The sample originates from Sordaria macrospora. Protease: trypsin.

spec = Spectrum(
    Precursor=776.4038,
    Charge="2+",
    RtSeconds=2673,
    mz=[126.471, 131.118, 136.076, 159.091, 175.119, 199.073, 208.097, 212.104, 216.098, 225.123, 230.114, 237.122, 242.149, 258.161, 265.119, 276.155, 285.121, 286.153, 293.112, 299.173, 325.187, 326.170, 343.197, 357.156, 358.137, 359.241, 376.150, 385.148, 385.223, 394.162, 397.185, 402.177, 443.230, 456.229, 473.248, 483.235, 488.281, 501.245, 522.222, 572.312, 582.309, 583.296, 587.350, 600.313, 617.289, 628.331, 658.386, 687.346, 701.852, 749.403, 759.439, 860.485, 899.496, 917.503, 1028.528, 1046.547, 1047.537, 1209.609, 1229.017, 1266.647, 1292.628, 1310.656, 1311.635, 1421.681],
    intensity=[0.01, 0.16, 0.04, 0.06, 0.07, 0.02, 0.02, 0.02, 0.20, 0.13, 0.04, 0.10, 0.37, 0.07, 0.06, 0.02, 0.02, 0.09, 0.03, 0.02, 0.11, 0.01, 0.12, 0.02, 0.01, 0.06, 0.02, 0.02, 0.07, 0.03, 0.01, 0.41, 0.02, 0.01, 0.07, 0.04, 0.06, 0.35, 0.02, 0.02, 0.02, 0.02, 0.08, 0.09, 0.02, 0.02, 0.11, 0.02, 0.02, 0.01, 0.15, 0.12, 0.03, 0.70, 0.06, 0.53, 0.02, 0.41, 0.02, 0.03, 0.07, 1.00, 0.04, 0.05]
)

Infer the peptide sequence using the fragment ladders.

A neutral mass of 1550.793 Da follows from the precursor at m/z 776.4038 with charge 2+.

From a start of water plus a proton (19.018), the y ions read from the C-terminal end:
y1 175.119: +156.101 = R
y3 359.241: +184.122 = a gap consistent with A + L/I
y4 488.281: +129.040 = E
y5 587.350: +99.069 = V
y6 658.386: +71.036 = A
y7 759.439: +101.053 = T
y8 860.485: +101.046 = T
y9 917.503: +57.018 = G
y10 1046.547: +129.044 = E
y11 1209.609: +163.062 = Y
y12 1310.656: +101.047 = T
Taking the last y ion from MH+ leaves 241.14 = a gap consistent with L/I + Q

b series from the N-terminal end, starting value H+ (1.007):
b2 242.149: +241.142 = a gap consistent with L/I + Q
b3 343.197: +101.048 = T

The steps fix <gap 241.142>TYEGTTAVE<gap 184.122>R, where a mass stands for residues that they leave open.

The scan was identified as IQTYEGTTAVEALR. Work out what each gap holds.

The gap of 241.142 is IQ, calculated 241.143.
The gap of 184.122 is AL, calculated 184.121.
Calculated mass 1550.794 Da; observed 1550.793 Da.

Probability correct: 99%
Marked peaks: {"y12": 1310.66, "y9": 917.50, "y10": 1046.55, "y11": 1209.61, "b2": 242.15, "y7": 759.44, "b2-NH3": 225.12, "y8": 860.49, "b3": 343.20, "b3-H2O": 325.19, "y6": 658.39, "int. TY-CO": 237.12, "y5": 587.35, "y1": 175.12, "y4": 488.28, "y10-H2O": 1028.53, "int. TY": 265.12, "y3": 359.24, "y13-NH3": 1421.68, "immonium Y": 136.08, "int. QT": 230.11, "y9-H2O": 899.50, "int. YE": 293.11, "int. TYE": 394.16, "int. QT-H2O": 212.10, "b5-H2O": 617.29, "int. QTYE": 522.22, "int. TYE-H2O": 376.15, "b3-NH3": 326.17}